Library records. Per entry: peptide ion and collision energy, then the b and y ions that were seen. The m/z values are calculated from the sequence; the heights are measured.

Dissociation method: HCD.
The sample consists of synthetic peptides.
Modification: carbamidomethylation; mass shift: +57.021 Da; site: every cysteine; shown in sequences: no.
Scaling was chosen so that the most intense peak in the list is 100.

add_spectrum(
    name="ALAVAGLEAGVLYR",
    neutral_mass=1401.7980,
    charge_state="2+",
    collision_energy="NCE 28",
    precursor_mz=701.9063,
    Mz=np.array([175.119,185.128,256.166,338.182,355.234,426.271,451.266,483.293,489.274,550.335,574.327,596.377,607.356,678.393,807.436,853.478,920.520,977.541,1048.579,1147.647,1218.684]),
    h=np.array([9,33,83,9,33,15,12,11,2,6,7,6,23,32,50,4,19,99,100,16,15]),
    annotation=["y1","b2","b3","y2","b4","b5","y3","b6","y9 2+","y4","y11 2+","b7","y5","y6","y7","b10","y8","y9","y10","y11","y12"]
)

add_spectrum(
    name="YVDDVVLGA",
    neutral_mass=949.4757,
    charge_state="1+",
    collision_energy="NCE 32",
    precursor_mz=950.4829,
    Mz=np.array([147.076,260.160,263.139,359.229,378.166,493.193,592.261,691.330,804.414]),
    h=np.array([1,4,47,2,23,100,52,7,1]),
    annotation=["y2","y3","b2","y4","b3","b4","b5","b6","b7"]
)

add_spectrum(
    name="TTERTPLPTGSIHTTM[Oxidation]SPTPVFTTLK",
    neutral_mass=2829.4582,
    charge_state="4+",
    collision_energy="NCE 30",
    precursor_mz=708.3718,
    Mz=np.array([147.113,203.103,260.197,295.151,343.677,361.245,400.219,403.245,448.745,462.292,488.246,499.269,502.295,589.294,609.361,678.019,696.367,746.891,788.906,797.415,799.431,805.482,845.448,870.933,914.449,917.474,967.998,1003.582,1013.499,1016.525,1090.614,1237.650,1439.745]),
    h=np.array([7,9,4,5,25,8,14,38,2,9,6,2,3,24,25,14,2,2,8,5,100,89,2,8,28,11,15,15,9,33,8,2,2]),
    annotation=["y1","b2","y2","b5 2+","b6 2+","y3","b7 2+","y7 2+","b8 2+","y4","b4","b9 2+","y9 2+","b5","y5","y19 3+","b13 2+","b14 2+","y14 2+","b15 2+","b7","y7","y15 2+","b16 2+","b17 2+","y17 2+","y18 2+","y9","b19 2+","y19 2+","y10","y11","y13"]
)